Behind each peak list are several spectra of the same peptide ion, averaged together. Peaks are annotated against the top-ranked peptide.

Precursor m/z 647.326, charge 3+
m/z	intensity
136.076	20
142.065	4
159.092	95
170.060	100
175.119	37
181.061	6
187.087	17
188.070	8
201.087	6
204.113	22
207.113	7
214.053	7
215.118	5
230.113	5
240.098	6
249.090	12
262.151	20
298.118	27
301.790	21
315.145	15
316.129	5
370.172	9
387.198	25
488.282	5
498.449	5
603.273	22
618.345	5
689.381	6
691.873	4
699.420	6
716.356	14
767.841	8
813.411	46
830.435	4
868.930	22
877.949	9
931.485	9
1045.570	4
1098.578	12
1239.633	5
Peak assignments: y1+ +R 175.12 | y3+ +PD 387.20 | y5+ +SE 603.27 | y6+ +I 716.36 | y10+ 1098.58 | y12++ +QR 691.87 | y15++ +GGE 813.41 | b2+ +WQ 315.15 | y3-NH3+ 370.17 | y16-NH3++ 868.93 | b2-NH3+ 298.12 | imm(W) 159.09
Best hit: WQGGEQRPATIISEPDR
Confidence in the match: 90%
Mods: none | Monoisotopic mass: 1938.9548 Da | Share of listed intensity explained: 49% | From protein: Multifunctional conjugation protein TraI (traI, P14565) | Protein positions: 560-576

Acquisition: The specimen is from Escherichia coli. The fragmentation method was HCD.